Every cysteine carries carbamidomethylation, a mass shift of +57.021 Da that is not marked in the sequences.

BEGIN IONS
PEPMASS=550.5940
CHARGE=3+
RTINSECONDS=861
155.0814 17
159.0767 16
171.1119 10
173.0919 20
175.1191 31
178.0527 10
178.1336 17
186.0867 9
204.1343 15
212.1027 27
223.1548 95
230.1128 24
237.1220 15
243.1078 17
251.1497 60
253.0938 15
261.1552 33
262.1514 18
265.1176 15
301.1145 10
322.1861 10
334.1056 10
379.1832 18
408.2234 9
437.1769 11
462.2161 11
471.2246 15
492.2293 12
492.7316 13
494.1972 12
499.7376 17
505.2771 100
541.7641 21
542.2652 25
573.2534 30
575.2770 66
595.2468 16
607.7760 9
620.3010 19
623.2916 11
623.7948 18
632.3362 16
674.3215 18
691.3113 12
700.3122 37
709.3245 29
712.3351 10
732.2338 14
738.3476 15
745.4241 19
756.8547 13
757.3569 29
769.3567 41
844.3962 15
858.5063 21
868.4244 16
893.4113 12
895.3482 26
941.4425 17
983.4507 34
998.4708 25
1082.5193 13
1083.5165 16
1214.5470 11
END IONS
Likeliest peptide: HIGQDTGPSHDPFGGK, 0.99
Mass error: +0.5 ppm
Matched intensity: 52%
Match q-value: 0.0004
Neutral mass: 1648.760 Da
What each peak is:
155.0814	int. GP
159.0767	int. TG
171.1119	int. IG
186.0867	int. GQ
204.1343	y2
223.1548	a2
251.1497	b2
253.0938	int. HD
261.1552	y3
301.1145	int. GQD
379.1832	y7++
408.2234	y4
437.1769	int. PSHD
462.2161	y9-H2O++
471.2246	y9++
499.7376	y10++
505.2771	y5
573.2534	b11++
607.7760	y12++
620.3010	y6
691.3113	b7-H2O
700.3122	y14++
709.3245	b7
756.8547	y15++
757.3569	y7
844.3962	y8
893.4113	b9
941.4425	y9
998.4708	y10
1214.5470	y12

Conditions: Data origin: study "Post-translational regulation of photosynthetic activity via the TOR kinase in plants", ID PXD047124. Species of origin: Nicotiana benthamiana. Experimental condition: material: leaf; treatment: AZD-8055 (TOR inhibitor); dose: 10 µM. Proteins were proteolysed with trypsin. Spectra were recorded on Q Exactive using HCD fragmentation.